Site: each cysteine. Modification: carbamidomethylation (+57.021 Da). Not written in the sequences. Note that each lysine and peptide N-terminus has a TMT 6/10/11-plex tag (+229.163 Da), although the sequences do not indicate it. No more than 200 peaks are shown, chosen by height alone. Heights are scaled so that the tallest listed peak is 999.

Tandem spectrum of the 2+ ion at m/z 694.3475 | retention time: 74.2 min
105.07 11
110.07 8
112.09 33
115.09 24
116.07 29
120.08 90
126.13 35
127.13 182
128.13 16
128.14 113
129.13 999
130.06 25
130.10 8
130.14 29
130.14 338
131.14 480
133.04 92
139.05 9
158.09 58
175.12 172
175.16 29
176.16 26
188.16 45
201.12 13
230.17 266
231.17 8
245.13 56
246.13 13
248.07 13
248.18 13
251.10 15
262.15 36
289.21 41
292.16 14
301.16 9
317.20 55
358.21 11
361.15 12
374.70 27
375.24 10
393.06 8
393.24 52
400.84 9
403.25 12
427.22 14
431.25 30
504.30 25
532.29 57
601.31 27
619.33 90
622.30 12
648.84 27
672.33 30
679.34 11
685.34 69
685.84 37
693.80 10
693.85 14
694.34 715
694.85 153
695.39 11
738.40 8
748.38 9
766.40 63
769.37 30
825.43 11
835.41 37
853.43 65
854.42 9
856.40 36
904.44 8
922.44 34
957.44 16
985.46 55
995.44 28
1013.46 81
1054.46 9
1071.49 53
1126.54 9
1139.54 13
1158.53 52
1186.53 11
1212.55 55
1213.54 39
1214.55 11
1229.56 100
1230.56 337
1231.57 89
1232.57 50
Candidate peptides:
1) SNTSFSCISR (confidence 99%)
Mods: only the fixed ones
Precursor mass error: +2.9 ppm
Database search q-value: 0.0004
Protein match: Keratin, type II cytoskeletal 2 epidermal (Krt2, Q3TTY5)
Residues: 38-47
Order taken from the database: none
Peaks accounted for:
112.09: R-NH3 immonium
120.08: F immonium
126.13: reporter ion
127.13: reporter ion
128.13: reporter ion
128.14: reporter ion
129.13: reporter ion
130.14: reporter ion
130.14: reporter ion
131.14: reporter ion
133.04: C(cam) immonium
158.09: y1-NH3
175.12: y1
201.12: IS internal
230.17: tag ion
231.17: tag ion M+1
245.13: y2-NH3
246.13: y2-NH3 M+1
248.07: SC internal
262.15: y2
289.21: a1
317.20: b1
358.21: y3-NH3
361.15: SCI internal
375.24: y3
403.25: a2
431.25: b2
504.30: a3
532.29: b3
601.31: b4-H2O
619.33: b4
622.30: y5
685.34: precursor-H2O²⁺
694.34: precursor²⁺
694.85: precursor²⁺ M+1
738.40: a5
748.38: b5-H2O
766.40: b5
769.37: y6
825.43: a6
835.41: b6-H2O
853.43: b6
856.40: y7
957.44: y8
985.46: a7
995.44: b7-H2O
1013.46: b7
1054.46: y9-NH3
1071.49: y9
1126.54: b8

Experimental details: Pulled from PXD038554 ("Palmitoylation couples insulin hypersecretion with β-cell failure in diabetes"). In terms of species, the sample is from Mus musculus. Sample conditions: material: pancreatic islets; extract: acyl-RAC palmitoylated protein enrichment. Cleaved with trypsin. These spectra were measured on Q Exactive HF.